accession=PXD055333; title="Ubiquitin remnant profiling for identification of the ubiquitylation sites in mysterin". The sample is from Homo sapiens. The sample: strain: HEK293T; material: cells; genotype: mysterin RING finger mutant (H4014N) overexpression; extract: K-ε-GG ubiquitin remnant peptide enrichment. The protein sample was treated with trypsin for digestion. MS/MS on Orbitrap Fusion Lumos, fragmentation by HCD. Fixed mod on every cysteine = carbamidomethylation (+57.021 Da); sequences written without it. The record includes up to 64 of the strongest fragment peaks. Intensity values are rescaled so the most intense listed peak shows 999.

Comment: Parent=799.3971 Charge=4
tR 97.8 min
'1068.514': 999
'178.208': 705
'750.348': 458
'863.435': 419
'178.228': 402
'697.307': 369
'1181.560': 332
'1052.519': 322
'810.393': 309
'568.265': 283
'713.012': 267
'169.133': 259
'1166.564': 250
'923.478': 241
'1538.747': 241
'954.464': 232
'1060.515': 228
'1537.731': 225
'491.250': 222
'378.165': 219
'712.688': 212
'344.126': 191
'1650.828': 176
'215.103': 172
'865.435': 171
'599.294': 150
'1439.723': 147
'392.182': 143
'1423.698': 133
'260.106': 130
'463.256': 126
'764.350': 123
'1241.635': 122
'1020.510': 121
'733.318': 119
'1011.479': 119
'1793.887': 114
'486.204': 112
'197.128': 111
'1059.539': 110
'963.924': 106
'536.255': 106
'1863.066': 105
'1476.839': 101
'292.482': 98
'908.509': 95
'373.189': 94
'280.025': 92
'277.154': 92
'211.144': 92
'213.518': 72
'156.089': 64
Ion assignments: 568.265 [y4+], 697.307 [y5+ +E], 810.393 [y6+ +L], 923.478 [y7+ +L], 1052.519 [y8+ +E], 1181.560 [y9+ +E], 1423.698 [y10+ +K(gg)], 1537.731 [y11+ +N], 1650.828 [y12+ +L], 954.464 [y15++ +DAA], 1068.514 [y17++ +PM], 712.688 [y17+++], 1166.564 [y19++ +PV], 215.103 [b2+ +VD], 378.165 [b3+ +Y], 491.250 [b4+ +I], 750.348 [b6+ +MQ], 863.435 [b7+ +L], 1059.539 [b9+ +PV], 1011.479 [y16-NH3++], 733.318 [b6-NH3+], 463.256 [a4+], 169.133 [int. PV-CO], 197.128 [int. PV], 211.144 [int. LP], 260.106 [int. MQ], 277.154 [int. YI], 344.126 [int. PMD], 373.189 [int. IMQ], 392.182 [int. DYI], 486.204 [int. PMDAA], 536.255 [int. YIMQ], 1538.747 [y11+ M+1]
Candidate: VDYIMQLPVPMDAALNK(gg)EELLEYEEK (almost certain)
Modified residues: a diglycine remnant of ubiquitin on K17
Mass error: +0.9 ppm
Explained intensity: 70%
Backbone bonds with an ion: 16 of 25
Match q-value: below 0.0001
Source protein: Ubiquitin carboxyl-terminal hydrolase 5 (USP5, P45974)
Residues: 483-508
Order taken from the database: V1-D2, M5-Q6, P8-V9, P10-M11, D12-A14, Y23-K26